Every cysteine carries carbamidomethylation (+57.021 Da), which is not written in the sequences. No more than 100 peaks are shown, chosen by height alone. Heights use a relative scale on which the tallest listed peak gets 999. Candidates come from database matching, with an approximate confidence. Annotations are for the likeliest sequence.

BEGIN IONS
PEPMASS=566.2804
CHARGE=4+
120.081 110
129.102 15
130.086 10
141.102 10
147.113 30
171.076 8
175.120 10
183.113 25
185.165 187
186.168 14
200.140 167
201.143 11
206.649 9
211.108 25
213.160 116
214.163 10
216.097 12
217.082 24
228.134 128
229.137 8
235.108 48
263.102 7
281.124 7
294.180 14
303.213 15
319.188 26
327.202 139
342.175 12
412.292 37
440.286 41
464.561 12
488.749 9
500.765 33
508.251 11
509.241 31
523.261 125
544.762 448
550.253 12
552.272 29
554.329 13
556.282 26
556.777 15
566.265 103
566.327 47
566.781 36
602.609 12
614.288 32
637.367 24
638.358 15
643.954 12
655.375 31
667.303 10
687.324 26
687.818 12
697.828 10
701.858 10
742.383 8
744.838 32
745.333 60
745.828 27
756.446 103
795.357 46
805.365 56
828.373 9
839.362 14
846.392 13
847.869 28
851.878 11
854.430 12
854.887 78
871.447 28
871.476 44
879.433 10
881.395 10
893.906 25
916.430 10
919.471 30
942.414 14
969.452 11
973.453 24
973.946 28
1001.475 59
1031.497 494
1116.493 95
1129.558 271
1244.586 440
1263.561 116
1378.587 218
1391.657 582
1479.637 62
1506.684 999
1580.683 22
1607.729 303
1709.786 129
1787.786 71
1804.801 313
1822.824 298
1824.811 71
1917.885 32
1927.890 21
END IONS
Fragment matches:
imm F	120.081
y1-H2O+	129.102
y1-NH3+	130.086
y1+	147.113
a2+	185.165
a2+ 13C	186.168
int LN-CO	200.140
int LN-CO 13C	201.143
b2+	213.160
b2+ 13C	214.163
int NT	216.097
int TD	217.082
int LN	228.134
int LN 13C	229.137
int DF-CO	235.108
int DF	263.102
y2+	303.213
b3+	327.202
int NIN	342.175
a4+	412.292
b4+	440.286
y11+++	464.561
y8++	500.765
b5+	554.329
y9-H2O++	556.282
y9-NH3++	556.777
y10-NH3++	614.288
b6-H2O+	637.367
b6-NH3+	638.358
b6+	655.375
y11-H2O++	687.324
y12-H2O++	744.838
y12-NH3++	745.333
y12-NH3++ 13C	745.828
y6+	756.446
y13-H2O++	795.357
y14-NH3++	846.392
b8-NH3+	854.430
y14++	854.887
b8+	871.447
y7+	871.476
y9+	1129.558
y10+	1244.586
y13+	1607.729
y15-H2O+	1804.801
y15+	1822.824
y16-H2O+	1917.885
Possible identities: {"VLNINTTDFDEEDRAPERK": "99%"}
Modified residues: none | Molecular formula: C95H152N28O36 | Mass error: +0.0 ppm | Explained intensity: 45%

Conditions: Species listed for the study: Spodoptera frugiperda and Trichoplusia ni. Sample conditions: strain: High Five; material: cells; extract: tryptic peptides, high pH reversed-phase prefractionated; method: MaxQuant Andromeda peak list, HCD FTMS. Proteolysis was carried out with trypsin. Processing: isotope clusters collapsed and converted to charge 1; other peaks left as measured.